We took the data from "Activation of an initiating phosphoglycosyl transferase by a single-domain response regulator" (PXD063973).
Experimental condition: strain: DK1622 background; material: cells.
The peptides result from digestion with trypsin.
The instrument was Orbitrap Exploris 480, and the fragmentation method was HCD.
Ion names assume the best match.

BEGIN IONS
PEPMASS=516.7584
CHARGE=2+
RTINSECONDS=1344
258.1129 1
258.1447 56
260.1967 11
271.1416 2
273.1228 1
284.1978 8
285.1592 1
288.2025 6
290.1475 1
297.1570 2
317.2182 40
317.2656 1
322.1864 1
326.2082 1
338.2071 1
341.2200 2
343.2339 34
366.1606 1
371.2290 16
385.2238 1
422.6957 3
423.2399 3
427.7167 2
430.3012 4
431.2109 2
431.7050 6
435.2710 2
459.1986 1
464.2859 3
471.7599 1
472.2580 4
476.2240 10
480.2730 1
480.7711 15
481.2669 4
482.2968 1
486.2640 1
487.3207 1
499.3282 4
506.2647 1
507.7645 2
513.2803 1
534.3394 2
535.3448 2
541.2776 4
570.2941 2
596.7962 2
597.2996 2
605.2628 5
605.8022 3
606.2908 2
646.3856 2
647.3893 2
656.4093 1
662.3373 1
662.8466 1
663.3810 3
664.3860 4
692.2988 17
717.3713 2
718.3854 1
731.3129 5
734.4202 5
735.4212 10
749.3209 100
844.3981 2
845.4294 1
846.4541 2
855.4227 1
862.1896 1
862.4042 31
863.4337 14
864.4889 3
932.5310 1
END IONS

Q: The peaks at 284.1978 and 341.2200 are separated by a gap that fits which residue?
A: A gap of 57.0222 fits glycine (G), residue mass 57.0215.

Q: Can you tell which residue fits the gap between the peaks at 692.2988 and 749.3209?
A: The two peaks differ by 57.0221; this matches glycine (G), residue mass 57.0215.

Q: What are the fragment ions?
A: internal-IGS = 258.1447 | y_2-NH3 = 273.1228 | b_3 = 284.1978 | y_2 = 290.1475 | b_4 = 341.2200 | y_6-H2O(2+) = 366.1606 | internal-LIGS = 371.2290 | y_7-H2O(2+) = 422.6957 | y_7(2+) = 431.7050 | y_3-NH3 = 459.1986 | y_3 = 476.2240 | y_4 = 605.2628 | y_5 = 692.2988 | y_6-H2O = 731.3129 | y_6 = 749.3209 | y_7-H2O = 844.3981 | y_7 = 862.4042

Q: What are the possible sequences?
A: GLIGSEWDR, probability 99%